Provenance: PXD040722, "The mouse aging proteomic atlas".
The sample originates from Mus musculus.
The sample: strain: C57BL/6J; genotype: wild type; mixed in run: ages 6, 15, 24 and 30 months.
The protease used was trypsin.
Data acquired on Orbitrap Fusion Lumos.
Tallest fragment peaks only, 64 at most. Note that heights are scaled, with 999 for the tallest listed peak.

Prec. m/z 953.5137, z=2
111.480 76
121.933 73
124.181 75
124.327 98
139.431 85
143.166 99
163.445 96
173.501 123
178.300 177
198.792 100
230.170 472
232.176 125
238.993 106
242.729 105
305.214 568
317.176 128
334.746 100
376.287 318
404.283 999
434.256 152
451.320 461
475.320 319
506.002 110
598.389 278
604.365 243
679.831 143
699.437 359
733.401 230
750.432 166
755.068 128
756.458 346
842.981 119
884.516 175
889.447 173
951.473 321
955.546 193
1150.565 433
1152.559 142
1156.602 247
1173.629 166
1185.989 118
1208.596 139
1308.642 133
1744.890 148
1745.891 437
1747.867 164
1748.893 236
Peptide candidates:
1) [TMTpro]-VAEEW[Dioxidation]AQGTFK[TMTpro]: fairly high
Theoretical neutral mass: 1905.0129 Da; Error: -0.0 ppm; Bond coverage: 10 of 10; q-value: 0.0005; Measured neutral mass: 1905.013 Da; Residues whose order the peaks leave open: none
Peaks accounted for:
111.480 76 ?
121.933 73 ?
124.181 75 ?
124.327 98 ?
139.431 85 ?
143.166 99 ?
163.445 96 ?
173.501 123 ?
178.300 177 ?
198.792 100 ?
230.170 472 ?
232.176 125 ?
238.993 106 ?
242.729 105 ?
305.214 568 tag ion
317.176 128 ?
334.746 100 ?
376.287 318 a1
404.283 999 b1
434.256 152 ?
451.320 461 y1
475.320 319 b2
506.002 110 ?
598.389 278 y2
604.365 243 b3
679.831 143 ?
699.437 359 y3
733.401 230 b4
750.432 166 ?
755.068 128 ?
756.458 346 y4
842.981 119 ?
884.516 175 y5
889.447 173 ?
951.473 321 b5
955.546 193 y6
1150.565 433 b7
1152.559 142 ?
1156.602 247 y7-NH3
1173.629 166 y7
1185.989 118 ?
1208.596 139 ?
1308.642 133 b9
1744.890 148 ?
1745.891 437 ?
1747.867 164 ?
1748.893 236 ?